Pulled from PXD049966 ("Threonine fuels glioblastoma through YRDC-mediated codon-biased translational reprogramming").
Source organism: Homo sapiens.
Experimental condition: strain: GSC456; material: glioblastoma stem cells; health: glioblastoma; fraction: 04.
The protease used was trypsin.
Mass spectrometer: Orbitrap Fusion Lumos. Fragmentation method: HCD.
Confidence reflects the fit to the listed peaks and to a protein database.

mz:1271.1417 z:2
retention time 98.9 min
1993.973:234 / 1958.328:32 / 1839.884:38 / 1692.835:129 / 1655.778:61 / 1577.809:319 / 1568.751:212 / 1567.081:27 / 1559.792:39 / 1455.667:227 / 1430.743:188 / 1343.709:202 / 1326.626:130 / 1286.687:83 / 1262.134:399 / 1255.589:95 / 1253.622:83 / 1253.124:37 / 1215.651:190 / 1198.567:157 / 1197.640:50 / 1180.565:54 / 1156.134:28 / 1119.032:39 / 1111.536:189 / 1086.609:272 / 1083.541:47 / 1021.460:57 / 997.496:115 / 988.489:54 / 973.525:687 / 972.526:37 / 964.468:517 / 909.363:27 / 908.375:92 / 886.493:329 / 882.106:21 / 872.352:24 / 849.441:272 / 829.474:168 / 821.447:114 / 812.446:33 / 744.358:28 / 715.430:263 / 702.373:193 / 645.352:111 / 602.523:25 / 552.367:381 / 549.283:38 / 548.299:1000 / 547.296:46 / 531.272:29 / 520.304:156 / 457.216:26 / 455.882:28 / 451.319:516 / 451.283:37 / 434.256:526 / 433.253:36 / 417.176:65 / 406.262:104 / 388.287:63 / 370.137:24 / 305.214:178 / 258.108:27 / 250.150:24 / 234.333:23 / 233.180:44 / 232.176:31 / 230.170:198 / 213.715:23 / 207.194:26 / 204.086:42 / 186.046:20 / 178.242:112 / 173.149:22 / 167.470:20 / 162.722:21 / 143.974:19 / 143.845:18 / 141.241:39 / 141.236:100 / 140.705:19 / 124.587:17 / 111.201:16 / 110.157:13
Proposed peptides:
  [TMTpro]-ENPGFDFSGAEISGNYTK[TMTpro]: high, 99%
Mods: a TMTpro tag on the N-terminus and a TMTpro tag on K18 | Elemental formula: C101[13C]14H171N23[15N]4O37 | Share of listed intensity explained: 84% | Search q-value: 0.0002 | From protein: NudC domain-containing protein 2 (NUDCD2, Q8WVJ2) | Species: Homo sapiens
Interpreted peaks: 258.108 [int GAE]; 305.214 [cleaved tag]; 406.262 [a1]; 417.176 [int PGFD]; 434.256 [b1]; 451.319 [y1]; 520.304 [a2]; 531.272 [b2-NH3]; 548.299 [b2]; 552.367 [y2]; 645.352 [b3]; 702.373 [b4]; 715.430 [y3]; 812.446 [y4-NH3]; 821.447 [a5]; 829.474 [y4]; 849.441 [b5]; 886.493 [y5]; 964.468 [b6]; 973.525 [y6]; 988.489 [y16-H2O²⁺]; 997.496 [y16²⁺]; 1083.541 [a7]; 1086.609 [y7]; 1111.536 [b7]; 1180.565 [b8-H2O]; 1197.640 [y8-H2O]; 1198.567 [b8]; 1215.651 [y8]; 1255.589 [b9]; 1262.134 [p-H2O²⁺]; 1286.687 [y9]; 1326.626 [b10]; 1343.709 [y10]; 1430.743 [y11]; 1455.667 [b11]; 1559.792 [y12-H2O]; 1568.751 [b12]; 1577.809 [y12]; 1655.778 [b13]; 1692.835 [y13]; 1993.973 [y16]